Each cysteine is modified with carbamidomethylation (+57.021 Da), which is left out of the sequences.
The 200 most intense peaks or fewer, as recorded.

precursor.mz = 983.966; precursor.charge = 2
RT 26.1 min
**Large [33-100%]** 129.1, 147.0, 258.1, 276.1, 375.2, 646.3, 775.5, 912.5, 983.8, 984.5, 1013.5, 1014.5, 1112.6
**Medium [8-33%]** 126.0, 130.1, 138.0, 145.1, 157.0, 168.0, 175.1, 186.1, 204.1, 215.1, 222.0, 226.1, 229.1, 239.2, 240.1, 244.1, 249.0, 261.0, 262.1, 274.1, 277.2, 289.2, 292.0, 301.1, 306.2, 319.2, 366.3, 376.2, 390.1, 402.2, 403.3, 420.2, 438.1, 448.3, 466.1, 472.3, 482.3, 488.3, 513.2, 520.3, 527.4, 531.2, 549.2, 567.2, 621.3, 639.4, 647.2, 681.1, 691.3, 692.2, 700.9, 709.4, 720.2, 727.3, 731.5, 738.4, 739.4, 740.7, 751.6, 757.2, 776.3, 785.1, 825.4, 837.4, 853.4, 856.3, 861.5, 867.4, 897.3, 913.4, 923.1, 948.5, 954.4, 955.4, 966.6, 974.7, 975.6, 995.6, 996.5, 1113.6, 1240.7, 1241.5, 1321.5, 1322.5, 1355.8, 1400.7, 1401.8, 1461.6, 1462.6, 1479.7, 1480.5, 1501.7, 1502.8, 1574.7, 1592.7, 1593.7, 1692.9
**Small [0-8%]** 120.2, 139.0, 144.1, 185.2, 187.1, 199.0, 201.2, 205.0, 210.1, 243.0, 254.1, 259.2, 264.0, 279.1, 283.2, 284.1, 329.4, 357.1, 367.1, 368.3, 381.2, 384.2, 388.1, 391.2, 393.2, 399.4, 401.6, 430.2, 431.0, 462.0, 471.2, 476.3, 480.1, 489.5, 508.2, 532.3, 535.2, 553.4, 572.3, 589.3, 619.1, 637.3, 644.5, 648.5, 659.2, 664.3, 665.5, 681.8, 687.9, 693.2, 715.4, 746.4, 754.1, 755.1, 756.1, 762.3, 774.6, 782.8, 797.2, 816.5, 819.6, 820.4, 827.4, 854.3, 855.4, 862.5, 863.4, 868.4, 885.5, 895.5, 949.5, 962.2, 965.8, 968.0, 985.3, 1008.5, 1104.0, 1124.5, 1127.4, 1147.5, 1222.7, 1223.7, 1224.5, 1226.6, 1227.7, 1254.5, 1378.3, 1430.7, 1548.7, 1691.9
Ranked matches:
- SSSGFTCQVTHEGTIVEK - 99%
Chemical formula: C82H131N23O31S
Theoretical neutral mass: 1965.9102 Da
Cleavages seen: 15 of 17
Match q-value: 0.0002
Identified fragments: y9 1013.5, y3 375.2, y1 or a2 147.0, y2-H2O 258.1, y2 276.1, y1-H2O 129.1, y9 iso1 1014.5, y6 646.3, y8 912.5, y7 775.5, y10 1112.6, y13 2+ 751.6, y13 1501.7, b4-H2O 301.1, y12 1400.7, y8 iso1 913.4, a5 438.1, b12 1321.5, y12 2+ 700.9, b14 1479.7, y10 iso1 1113.6, b3-H2O 244.1, y11 1240.7, b5 466.1, y12 iso1 1401.8, b3 262.1, y3 iso1 376.2, y11 iso1 1241.5, y4 488.3, b2 175.1, b4 319.2, b6 567.2, b6-H2O 549.2, b7 727.3, y7 iso1 776.3, y13 iso1 1502.8, b12 iso1 1322.5, b14-H2O 1461.6, b15-H2O 1574.7, y6 iso1 647.2, b15 iso1 1593.7, b9 954.4, b16 iso1 1692.9, b2-H2O 157.0, y15 2+ 853.4, b14 iso1 1480.5, b15 1592.7, y11-H2O 1222.7, y5-NH3 572.3, b16 1691.9, b8 855.4, a8 827.4, y8-NH3 895.5, y5 589.3

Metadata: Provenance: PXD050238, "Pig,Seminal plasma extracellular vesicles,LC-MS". The sample was taken from Sus scrofa domesticus. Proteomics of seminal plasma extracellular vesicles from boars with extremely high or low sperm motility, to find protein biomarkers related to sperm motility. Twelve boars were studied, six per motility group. The proteins underwent trypsin digestion. Instrument: Orbitrap Fusion (fragmentation by HCD). Expect fragment mass errors of up to 0.5 m/z.